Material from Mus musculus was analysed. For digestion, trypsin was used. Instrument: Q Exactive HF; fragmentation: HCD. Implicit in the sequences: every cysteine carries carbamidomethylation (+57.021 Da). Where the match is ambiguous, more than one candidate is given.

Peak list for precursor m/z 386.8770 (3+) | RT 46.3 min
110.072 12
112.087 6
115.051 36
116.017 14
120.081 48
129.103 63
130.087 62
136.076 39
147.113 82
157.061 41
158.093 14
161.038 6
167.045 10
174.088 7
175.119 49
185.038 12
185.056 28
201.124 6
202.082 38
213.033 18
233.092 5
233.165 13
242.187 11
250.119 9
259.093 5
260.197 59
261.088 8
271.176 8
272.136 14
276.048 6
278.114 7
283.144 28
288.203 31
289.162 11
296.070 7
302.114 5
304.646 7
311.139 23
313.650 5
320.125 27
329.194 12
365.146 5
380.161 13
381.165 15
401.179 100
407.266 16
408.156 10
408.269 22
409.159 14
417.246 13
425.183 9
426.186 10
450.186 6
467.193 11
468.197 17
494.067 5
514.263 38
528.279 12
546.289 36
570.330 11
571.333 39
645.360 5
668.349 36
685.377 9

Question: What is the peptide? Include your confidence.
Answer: REDLVEEIR
Conf.: very high
Other contenders: none close

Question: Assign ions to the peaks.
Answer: b3 at 401.179; y1 at 175.119; b4 at 514.263; y4 at 546.289; y2 at 288.203; y1-NH3 at 158.093; y3 at 417.246; y4-H2O at 528.279; y2-NH3 at 271.176; immonium R-NH3 at 112.087; y5 at 645.360